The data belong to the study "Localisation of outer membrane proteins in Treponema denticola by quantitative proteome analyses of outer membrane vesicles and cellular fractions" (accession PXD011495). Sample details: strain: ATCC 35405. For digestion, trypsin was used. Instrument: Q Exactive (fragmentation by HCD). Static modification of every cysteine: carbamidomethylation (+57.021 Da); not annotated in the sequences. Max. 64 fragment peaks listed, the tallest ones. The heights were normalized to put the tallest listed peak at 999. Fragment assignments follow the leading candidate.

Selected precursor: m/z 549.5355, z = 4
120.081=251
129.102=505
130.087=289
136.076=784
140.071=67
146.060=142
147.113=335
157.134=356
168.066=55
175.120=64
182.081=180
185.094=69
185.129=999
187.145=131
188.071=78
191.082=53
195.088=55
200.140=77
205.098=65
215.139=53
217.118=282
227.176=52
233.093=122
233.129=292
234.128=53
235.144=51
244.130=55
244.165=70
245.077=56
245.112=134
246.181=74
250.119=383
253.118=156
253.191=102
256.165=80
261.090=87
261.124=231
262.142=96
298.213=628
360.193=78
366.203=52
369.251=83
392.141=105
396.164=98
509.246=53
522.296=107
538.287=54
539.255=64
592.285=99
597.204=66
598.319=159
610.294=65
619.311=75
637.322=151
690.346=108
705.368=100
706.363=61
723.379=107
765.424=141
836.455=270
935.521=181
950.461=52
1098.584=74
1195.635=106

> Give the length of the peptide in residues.
A total of 19 residues.

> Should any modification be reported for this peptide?
No.

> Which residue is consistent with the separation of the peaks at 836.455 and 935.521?
The observed gap, 99.066, agrees with the residue mass of valine (V), 99.068.

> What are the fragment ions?
147.113 [y1], 246.181 [y2], 522.296 [y4], 637.322 [y5], 765.424 [y6], 836.455 [y7], 935.521 [y8], 1098.584 [y9], 1195.635 [y10], 598.319 [y10++], 129.102 [y1-H2O], 130.087 [y1-NH3], 619.311 [y5-H2O], 261.090 [b2-NH3], 250.119 [a2], 360.193 [internal PYV], 396.164 [internal SNGH], 120.081 [Imm-F], 136.076 [Imm-Y]

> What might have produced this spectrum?
NYSNGHITIPYVAKDEFVK 0.99

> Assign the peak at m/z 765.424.
The identity of the m/z 765.424 peak is y6: the last 6 residues (KDEFVK), charge 1+.

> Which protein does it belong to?
Urocanate hydratase (hutU, Q73JG9), residues 647 to 665.

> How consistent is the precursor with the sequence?
The m/z should be 549.5337 in theory, so the error is +3.2 ppm.